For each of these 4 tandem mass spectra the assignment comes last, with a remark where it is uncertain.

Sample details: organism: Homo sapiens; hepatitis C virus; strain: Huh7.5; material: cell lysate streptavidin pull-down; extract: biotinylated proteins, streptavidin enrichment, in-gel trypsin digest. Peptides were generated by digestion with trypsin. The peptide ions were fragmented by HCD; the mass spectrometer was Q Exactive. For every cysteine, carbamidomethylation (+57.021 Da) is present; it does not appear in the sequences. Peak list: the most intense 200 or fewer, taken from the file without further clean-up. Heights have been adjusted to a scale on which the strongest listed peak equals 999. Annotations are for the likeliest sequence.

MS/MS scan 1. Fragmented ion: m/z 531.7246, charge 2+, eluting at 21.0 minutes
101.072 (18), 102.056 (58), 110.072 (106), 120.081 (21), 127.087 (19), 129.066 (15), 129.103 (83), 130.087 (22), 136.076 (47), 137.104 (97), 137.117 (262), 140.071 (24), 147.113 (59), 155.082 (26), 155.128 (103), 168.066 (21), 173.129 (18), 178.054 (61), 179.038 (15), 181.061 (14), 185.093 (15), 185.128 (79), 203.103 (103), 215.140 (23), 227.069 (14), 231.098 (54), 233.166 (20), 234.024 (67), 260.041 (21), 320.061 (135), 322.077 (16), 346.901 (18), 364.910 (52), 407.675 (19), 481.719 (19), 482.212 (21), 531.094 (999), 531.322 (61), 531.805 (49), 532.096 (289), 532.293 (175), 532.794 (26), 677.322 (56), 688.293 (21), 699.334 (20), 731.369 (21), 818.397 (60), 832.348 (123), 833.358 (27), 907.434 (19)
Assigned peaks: y1 +R(+10.01) at 185.13; y5 at 688.29; y7 +GS at 832.35; b2 +TE at 231.10; y7-H2O²⁺ at 407.68; a2 at 203.10; immonium E at 102.06; y7 M+1 at 833.36
Best candidate: TEGSDLCDR(+10.01)
ID confidence: 0.50

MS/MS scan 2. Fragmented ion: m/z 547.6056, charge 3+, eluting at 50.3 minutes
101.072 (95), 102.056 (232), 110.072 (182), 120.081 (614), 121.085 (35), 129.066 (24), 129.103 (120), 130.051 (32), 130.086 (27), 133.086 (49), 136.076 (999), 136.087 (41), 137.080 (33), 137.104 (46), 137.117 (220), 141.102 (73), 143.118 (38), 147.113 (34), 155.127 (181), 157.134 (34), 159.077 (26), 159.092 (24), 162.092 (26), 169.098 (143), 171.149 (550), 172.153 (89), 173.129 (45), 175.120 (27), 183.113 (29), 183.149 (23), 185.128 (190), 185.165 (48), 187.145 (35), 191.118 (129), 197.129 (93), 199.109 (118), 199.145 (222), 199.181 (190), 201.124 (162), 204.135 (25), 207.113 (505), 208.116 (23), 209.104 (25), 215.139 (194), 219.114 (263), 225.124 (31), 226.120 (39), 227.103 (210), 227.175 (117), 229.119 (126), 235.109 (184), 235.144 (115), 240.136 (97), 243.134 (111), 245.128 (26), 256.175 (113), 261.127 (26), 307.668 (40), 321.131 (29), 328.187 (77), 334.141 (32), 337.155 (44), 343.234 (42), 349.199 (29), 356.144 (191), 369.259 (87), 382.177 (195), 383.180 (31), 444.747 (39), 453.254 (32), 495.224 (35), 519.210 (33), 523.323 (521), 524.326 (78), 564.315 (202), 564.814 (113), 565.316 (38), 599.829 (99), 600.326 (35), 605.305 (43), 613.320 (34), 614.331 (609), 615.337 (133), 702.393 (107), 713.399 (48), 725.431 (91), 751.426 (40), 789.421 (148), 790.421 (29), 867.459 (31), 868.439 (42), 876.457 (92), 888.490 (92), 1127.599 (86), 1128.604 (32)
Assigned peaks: y1 +K(+8.01) at 155.13; y2 +T at 256.18; y3 +L at 369.26; y6 +SM(+15.99)V at 702.39; y7 +S at 789.42; y8 +V at 888.49; y8²⁺ at 444.75; b2 +SF at 235.11; b4 +YP at 495.22; y1-H2O at 137.12; y7-CH4SO at 725.43; y11-H2O²⁺ at 613.32; a2 at 207.11; internal SM(+15.99)V at 334.14; internal PEE at 356.14; internal YPEE at 519.21; immonium E at 102.06; immonium F at 120.08; immonium Y at 136.08; immonium F M+1 at 121.09; immonium Y M+1 at 137.08; a2 M+1 at 208.12; y7 M+1 at 790.42
Best candidate: SFYPEEVSSM(+15.99)VLTK(+8.01)
ID confidence: 0.80

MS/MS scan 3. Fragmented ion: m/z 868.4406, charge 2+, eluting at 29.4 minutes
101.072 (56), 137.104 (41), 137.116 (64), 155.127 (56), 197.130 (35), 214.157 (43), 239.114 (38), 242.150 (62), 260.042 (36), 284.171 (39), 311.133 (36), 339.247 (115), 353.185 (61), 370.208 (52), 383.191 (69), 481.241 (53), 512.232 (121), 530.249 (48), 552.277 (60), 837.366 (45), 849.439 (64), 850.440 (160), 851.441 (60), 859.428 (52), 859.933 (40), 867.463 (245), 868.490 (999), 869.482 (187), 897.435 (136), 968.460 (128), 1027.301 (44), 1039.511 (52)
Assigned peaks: y1 +K(+8.01) at 155.13; y2 +E at 284.17; y8 at 897.44; y9 +A at 968.46; y10 +A at 1039.51; b2 +QL at 242.15; b3 +Q at 370.21; y1-H2O at 137.12; b3-NH3 at 353.19; b4-NH3 at 481.24; b5-NH3 at 552.28; a1 at 101.07; a2 at 214.16; precursor-H2O²⁺ at 859.43; precursor-H2O²⁺ M+1 at 859.93
Best candidate: QLQQAQAAGAEQEVEK(+8.01)
ID confidence: 0.90

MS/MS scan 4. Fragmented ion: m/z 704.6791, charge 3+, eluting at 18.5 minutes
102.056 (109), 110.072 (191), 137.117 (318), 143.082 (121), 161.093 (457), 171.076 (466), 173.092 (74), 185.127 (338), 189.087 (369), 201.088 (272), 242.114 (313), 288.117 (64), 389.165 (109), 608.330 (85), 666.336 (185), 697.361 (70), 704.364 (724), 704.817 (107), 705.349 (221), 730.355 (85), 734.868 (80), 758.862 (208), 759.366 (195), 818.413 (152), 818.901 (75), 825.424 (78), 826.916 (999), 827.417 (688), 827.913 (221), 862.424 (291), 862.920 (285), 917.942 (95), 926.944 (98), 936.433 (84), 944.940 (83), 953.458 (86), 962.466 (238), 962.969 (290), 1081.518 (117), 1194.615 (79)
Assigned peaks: y1 +R(+10.01) at 185.13; y5 at 697.36; y6 +Q at 825.42; y8 +QQ at 1081.52; y9 +L at 1194.62; y10²⁺ +H at 666.34; y11²⁺ +H at 734.87; y13²⁺ +PS at 826.92; y14²⁺ +A at 862.42; y15²⁺ +E at 926.94; y16²⁺ +A at 962.47; b2 +TS at 189.09; b4 +AE at 389.17; y7-NH3 at 936.43; y13-NH3²⁺ at 818.41; y15-H2O²⁺ at 917.94; y16-H2O²⁺ at 953.46; b2-H2O at 171.08; b3-H2O at 242.11; a2 at 161.09; internal AE-CO at 173.09; internal AE at 201.09; internal SAE at 288.12; immonium E at 102.06; immonium H at 110.07; y13²⁺ M+1 at 827.42; y13²⁺ M+2 at 827.91; y14²⁺ M+1 at 862.92; y16²⁺ M+1 at 962.97
Best candidate: TSAEAPSHHLQQQQQQQR(+10.01)
ID confidence: 0.99